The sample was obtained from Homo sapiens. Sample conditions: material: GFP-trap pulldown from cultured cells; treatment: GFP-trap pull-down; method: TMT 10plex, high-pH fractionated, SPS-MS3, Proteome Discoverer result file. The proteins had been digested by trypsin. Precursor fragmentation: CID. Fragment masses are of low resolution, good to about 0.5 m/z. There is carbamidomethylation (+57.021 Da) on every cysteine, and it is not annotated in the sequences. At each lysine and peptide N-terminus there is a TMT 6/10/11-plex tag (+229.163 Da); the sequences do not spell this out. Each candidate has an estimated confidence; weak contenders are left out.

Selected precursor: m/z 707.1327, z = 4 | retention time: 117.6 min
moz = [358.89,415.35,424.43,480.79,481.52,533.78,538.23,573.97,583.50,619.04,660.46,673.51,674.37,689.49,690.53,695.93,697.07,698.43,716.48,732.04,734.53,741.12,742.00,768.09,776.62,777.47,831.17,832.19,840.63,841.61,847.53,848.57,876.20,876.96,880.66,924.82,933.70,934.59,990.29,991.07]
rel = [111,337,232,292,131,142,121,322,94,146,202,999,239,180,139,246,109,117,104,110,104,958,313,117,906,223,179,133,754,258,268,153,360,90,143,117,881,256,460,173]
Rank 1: AAFQSLLDAQADEAVLDHPDLK (confidence 0.90)
Modifications: only the fixed ones
Chemical formula: C120[13C]8H203N29[15N]2O40
Observed mass: 2824.502 Da
Peak identities: y7++ at 533.78; b9++ at 573.97; y8++ at 583.50; y9++ at 619.04; y16+++ at 660.46; b11++ at 673.51; b5-H2O at 716.48; b5 at 734.53; y11++ at 741.12; y12++ at 776.62; b14++ at 831.17; y13++ at 840.63; b6 at 847.53; b6 13C at 848.57; y14++ at 876.20; b15++ at 880.66; y15++ at 933.70; y16++ at 990.29